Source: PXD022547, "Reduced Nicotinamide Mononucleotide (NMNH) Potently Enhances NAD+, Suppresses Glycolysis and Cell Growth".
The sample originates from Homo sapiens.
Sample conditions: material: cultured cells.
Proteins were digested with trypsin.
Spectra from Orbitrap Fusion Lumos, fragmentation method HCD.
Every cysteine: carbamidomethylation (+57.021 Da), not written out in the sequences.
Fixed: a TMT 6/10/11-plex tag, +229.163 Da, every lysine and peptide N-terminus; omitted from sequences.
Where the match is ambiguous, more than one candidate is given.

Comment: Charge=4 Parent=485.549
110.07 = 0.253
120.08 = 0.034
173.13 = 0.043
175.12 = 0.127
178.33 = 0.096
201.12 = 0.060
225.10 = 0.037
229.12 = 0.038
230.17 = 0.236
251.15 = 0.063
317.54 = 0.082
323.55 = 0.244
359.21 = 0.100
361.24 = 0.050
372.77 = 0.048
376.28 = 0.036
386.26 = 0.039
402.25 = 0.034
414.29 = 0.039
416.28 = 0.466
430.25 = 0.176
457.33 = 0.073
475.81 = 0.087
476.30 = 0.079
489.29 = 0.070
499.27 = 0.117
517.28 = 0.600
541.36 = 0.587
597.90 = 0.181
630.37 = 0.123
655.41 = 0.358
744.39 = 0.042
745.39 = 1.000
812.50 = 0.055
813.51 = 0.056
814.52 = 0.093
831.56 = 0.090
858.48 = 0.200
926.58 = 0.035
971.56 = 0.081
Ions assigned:
| m/z | ion |
|---|---|
| 175.12 | y1 +R |
| 372.77 | y4++ +IVK |
| 831.56 | y5 +S |
| 416.28 | y5++ |
| 323.55 | y6+++ +H |
| 541.36 | y7++ +L |
| 361.24 | y7+++ |
| 597.90 | y8++ +I |
| 655.41 | y9++ +D |
| 359.21 | b1 +E |
| 430.25 | b2 +A |
| 517.28 | b3 +S |
| 630.37 | b4 +I |
| 745.39 | b5 +D |
| 858.48 | b6 +I |
| 971.56 | b7 +L |
| 475.81 | y6-H2O++ |
| 476.30 | y6-NH3++ |
| 499.27 | b3-H2O |
| 402.25 | a2 |
| 489.29 | a3 |
| 173.13 | internal SI-CO |
| 201.12 | internal SI |
| 225.10 | internal HS |
| 229.12 | internal ID |
| 251.15 | internal LH |
| 457.33 | internal VK |
| 110.07 | imm H |
| 230.17 | tag ion |
Candidates, best first:
#1 EASIDILHSIVKR - 99%
Mods: only the fixed ones | Monoisotopic mass: 1938.1668 Da | Backbone bonds with an ion: 10 of 12 | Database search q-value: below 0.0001 | Protein match: 26S proteasome non-ATPase regulatory subunit 11 (PSMD11, O00231) | Residues: 21-33